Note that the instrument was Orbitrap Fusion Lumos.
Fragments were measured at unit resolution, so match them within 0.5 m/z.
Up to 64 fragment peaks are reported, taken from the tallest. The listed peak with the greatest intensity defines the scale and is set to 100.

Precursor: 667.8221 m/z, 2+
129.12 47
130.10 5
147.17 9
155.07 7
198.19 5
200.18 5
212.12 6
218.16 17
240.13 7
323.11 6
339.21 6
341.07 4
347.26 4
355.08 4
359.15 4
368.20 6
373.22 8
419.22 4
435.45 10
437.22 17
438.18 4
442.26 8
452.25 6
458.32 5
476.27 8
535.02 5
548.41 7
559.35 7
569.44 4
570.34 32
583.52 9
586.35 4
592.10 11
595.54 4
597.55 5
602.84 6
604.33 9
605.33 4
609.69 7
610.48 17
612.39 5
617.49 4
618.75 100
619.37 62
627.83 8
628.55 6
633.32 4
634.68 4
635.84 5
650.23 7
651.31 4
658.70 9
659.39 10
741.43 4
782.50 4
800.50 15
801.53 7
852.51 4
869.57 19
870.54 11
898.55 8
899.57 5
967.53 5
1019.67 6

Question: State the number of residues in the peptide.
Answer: Its length is 11 residues.

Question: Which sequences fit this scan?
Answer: QS(+79.97)AVKMKMFGK
Probability correct: 98%
Also possible: none

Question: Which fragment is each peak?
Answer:
| m/z | ion |
|---|---|
| 129.12 | y1-H2O |
| 147.17 | y1 |
| 198.19 | b2-H3PO4 |
| 339.21 | a3 |
| 368.20 | b4-H3PO4 |
| 435.45 | y7 2+ |
| 610.48 | y5 |
| 618.75 | precursor-H3PO4 2+ |
| 658.70 | precursor-H2O 2+ |
| 741.43 | y6 |
| 852.51 | y7-NH3 |
| 869.57 | y7 |
| 870.54 | y7 isotope |
| 967.53 | b8-NH3 |

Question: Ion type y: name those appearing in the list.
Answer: y1, y5, y6 and y7.

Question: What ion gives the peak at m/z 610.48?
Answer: The peak at m/z 610.48 belongs to y5, i.e. the last 5 residues (KMFGK), charge 1+.

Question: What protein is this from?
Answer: G patch domain-containing protein 1 (GPATCH1, Q9BRR8), residues 595 to 605.

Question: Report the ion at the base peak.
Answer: m/z 618.75 is identified as precursor-H3PO4 2+, representing the whole peptide after loss of phosphoric acid.